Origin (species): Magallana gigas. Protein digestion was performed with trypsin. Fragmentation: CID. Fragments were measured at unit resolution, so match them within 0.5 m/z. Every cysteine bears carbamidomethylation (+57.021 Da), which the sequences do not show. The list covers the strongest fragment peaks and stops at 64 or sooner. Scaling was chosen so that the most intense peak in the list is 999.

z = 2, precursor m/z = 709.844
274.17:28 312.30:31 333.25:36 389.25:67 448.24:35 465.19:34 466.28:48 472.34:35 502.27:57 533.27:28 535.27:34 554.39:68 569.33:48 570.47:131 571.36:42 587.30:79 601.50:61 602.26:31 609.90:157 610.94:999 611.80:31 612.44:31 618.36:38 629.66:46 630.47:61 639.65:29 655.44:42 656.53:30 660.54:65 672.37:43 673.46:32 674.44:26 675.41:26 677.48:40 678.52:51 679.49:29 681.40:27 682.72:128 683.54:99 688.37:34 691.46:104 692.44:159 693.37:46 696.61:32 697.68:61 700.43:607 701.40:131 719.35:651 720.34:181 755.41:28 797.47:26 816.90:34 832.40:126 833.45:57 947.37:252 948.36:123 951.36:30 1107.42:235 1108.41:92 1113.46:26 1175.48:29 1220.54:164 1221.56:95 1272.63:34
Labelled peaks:
mz,ion
333.25,y3 +GEK
448.24,y4 +D
535.27,y5 +S
719.35,y7 +PS
832.40,y8 +L
947.37,y9 +D
1107.42,y10 +C
554.39,y10^2+
1220.54,y11 +L
610.94,y11^2+
312.30,b3 +VVL
472.34,b4 +C
587.30,b5 +D
700.43,b6 +L
797.47,b7 +P
1272.63,b12
569.33,b5-H2O
672.37,a6
701.40,b6 13C
720.34,y7 13C
833.45,y8 13C
948.36,y9 13C
1108.41,y10 13C
1221.56,y11 13C
ID: VVLCDLPSSDGEK [0.99]
Chemical formula: C59H99N15O23S | Calculated monoisotopic mass: 1417.6759 Da | Intensity explained: 67% | Bond coverage: 10 of 12 | Neutral mass: 1417.673 Da | Residues the ladder does not order: G11-E12